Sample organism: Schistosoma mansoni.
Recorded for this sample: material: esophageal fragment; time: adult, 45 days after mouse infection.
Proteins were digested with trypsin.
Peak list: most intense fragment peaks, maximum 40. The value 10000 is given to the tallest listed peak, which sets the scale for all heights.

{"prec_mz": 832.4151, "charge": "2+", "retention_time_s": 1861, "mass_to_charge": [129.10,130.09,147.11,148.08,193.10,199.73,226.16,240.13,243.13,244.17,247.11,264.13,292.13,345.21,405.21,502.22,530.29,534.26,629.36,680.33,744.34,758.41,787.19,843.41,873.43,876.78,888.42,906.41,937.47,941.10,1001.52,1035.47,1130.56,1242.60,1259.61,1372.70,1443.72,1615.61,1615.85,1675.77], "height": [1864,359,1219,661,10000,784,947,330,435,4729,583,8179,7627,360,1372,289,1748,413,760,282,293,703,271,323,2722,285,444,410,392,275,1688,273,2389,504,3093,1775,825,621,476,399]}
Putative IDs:
  (+57.02)-YALEEKDEVANTPK (90%)
Mods: carbamidomethylation on the N-terminus | Molecular formula: C72H114N18O27 | Theoretical neutral mass: 1662.8101 Da | Measured neutral mass: 1662.816 Da | Order not shown by the fragments: A10-N11
Assignments: 129.10 (y1-H2O) | 130.09 (y1-NH3) | 147.11 (y1) | 193.10 (a1) | 226.16 (y2-H2O) | 243.13 (int(LE)) | 244.17 (y2) | 264.13 (a2) | 292.13 (b2) | 345.21 (y3) | 405.21 (b3) | 502.22 (int(EEKD)) | 530.29 (y5) | 534.26 (b4) | 629.36 (y6) | 758.41 (y7) | 873.43 (y8) | 906.41 (b7) | 1001.52 (y9) | 1035.47 (b8) | 1130.56 (y10) | 1259.61 (y11) | 1372.70 (y12) | 1443.72 (y13)